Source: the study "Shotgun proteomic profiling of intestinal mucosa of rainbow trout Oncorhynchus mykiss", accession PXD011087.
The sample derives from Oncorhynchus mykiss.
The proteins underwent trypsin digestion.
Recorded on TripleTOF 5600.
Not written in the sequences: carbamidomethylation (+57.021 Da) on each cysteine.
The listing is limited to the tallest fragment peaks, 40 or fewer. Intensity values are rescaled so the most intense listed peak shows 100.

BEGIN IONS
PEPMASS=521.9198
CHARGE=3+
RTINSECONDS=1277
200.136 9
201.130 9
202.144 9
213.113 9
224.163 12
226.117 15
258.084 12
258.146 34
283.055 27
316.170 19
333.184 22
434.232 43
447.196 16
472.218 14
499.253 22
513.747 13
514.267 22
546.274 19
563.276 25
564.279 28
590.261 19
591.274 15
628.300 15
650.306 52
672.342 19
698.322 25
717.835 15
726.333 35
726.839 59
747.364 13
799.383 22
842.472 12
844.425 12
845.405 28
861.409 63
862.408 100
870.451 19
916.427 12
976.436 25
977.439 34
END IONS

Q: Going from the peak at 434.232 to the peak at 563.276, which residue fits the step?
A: Observed difference: 129.044. Matching residue: glutamate (E). Residue mass: 129.043.

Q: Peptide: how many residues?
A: Number of residues: 15.

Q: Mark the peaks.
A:
ion	m/z
y3	333.184
y4	434.232
y5	563.276
y6	650.306
y8	861.409
y9	976.436
b3	258.146

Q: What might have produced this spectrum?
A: LGSMAKDPNSETGTR, probability 99%

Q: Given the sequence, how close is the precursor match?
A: Theoretical m/z = 521.9192, thus error = +1.1 ppm.

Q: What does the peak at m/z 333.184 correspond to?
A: The ion at m/z 333.184 is y3, corresponding to the last 3 residues (GTR), charge 1+.